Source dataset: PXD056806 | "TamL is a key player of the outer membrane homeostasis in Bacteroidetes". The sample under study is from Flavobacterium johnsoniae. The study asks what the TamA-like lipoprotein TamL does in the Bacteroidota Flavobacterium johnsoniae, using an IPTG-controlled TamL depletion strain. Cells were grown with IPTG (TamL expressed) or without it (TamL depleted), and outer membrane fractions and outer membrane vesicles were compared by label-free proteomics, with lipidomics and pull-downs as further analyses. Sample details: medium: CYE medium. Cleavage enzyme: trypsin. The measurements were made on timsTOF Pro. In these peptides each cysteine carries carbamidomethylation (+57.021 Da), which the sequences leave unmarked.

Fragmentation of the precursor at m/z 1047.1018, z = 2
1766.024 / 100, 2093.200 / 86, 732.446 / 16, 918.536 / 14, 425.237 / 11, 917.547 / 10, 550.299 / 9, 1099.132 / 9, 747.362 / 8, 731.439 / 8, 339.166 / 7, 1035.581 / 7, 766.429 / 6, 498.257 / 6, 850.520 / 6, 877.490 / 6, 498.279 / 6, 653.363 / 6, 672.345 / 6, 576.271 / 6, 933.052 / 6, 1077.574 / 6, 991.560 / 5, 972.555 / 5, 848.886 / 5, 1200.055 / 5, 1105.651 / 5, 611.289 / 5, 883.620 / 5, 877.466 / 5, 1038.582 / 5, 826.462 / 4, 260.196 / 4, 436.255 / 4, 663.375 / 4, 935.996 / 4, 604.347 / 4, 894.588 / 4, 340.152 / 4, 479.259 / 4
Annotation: 260.20 [y2] | 731.44 [y7] | 917.55 [y9] | 1766.02 [y17] | 933.05 [y18++] | 425.24 [b4] | 877.47 [b8] | 1077.57 [b10] | 826.46 [y16-NH3++] | 747.36 [b7-NH3] | 972.56 [b9-H2O] | 1038.58 [prec-NH3++] | 2093.20 [prec] | 550.30 [int(PPQNL)] | 653.36 [int(PQNLIS)] | 663.38 [int(PPQNLI)]
Suggested sequence: IDVPPQNLISVSVPLGGFLK - 0.90
Modified residues: none
Molecular formula: C98H161N23O27
Calculated mass: 2092.1932 Da
Mass error: -2.0 ppm
Explained intensity: 65%
Bonds covered: 8 of 19
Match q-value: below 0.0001
Organism: Flavobacterium johnsoniae
Measured neutral mass: 2092.189 Da